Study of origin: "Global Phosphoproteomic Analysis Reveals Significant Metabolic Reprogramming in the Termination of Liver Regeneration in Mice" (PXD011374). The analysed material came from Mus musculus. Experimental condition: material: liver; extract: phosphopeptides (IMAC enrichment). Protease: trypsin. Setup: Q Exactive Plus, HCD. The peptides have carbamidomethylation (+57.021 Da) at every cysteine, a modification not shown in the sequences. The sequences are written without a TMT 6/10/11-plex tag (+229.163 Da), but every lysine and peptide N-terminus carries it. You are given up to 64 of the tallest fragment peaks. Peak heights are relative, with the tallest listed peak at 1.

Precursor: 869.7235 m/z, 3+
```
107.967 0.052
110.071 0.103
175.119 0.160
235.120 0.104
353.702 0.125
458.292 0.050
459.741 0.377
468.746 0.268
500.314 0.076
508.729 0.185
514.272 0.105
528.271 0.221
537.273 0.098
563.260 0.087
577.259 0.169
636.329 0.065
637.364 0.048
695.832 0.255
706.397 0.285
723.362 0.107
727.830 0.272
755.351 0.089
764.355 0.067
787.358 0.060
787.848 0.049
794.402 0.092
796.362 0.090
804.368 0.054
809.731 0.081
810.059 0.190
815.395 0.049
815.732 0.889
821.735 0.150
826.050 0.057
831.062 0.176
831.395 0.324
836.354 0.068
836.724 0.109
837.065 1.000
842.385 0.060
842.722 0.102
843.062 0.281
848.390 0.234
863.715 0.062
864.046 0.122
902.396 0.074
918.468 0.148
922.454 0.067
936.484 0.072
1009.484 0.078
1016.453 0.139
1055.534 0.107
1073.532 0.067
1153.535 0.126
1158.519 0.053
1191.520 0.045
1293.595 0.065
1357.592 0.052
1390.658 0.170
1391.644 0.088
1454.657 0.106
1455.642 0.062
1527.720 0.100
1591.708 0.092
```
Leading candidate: NRHS[+79.9663]PDHPGM[+15.9949]GSSQASSSSSLR, high, 99%
Formula: C97[13C]4H165N35[15N]O41PS; Monoisotopic mass: 2606.1496 Da; Precursor mass error: -0.3 ppm; Matched intensity: 61%; Bond coverage: 13 of 21; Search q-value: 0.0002; From protein: Mediator of RNA polymerase II transcription subunit 19 (Med19, Q8C1S0); Location: 223-244; Protein's organism: Mus musculus; Residues the ladder does not order: N1-R2, P5-D6, G9-M10, G11-S12, S17-L21
Peak identities: 175.12 = y1, 636.33 = y6, 723.36 = y7, 794.40 = y8, 922.45 = y9, 1009.48 = y10, 1153.54 = y12, 1357.59 = y14, 1454.66 = y15, 727.83 = y15^2, 1591.71 = y16, 796.36 = y16^2, 902.40 = y18^2, 500.31 = b2, 637.36 = b3, 804.37 = b4, 1016.45 = b6, 508.73 = b6^2, 577.26 = b7^2, 1293.60 = y14-CH4SO, 1390.66 = y15-CH4SO, 695.83 = y15-CH4SO^2, 1527.72 = y16-CH4SO, 764.36 = y16-CH4SO^2, 787.85 = y16-NH3^2, 706.40 = b4-H3PO4, 787.36 = b4-NH3, 353.70 = b4-H3PO4^2, 918.47 = b6-H3PO4, 459.74 = b6-H3PO4^2, 1055.53 = b7-H3PO4, 528.27 = b7-H3PO4^2, 837.07 = p-H3PO4^3, 848.39 = p-CH4SO^3, 863.72 = p-H2O^3, 864.05 = p-NH3^3, 235.12 = int. HP, 110.07 = imm. H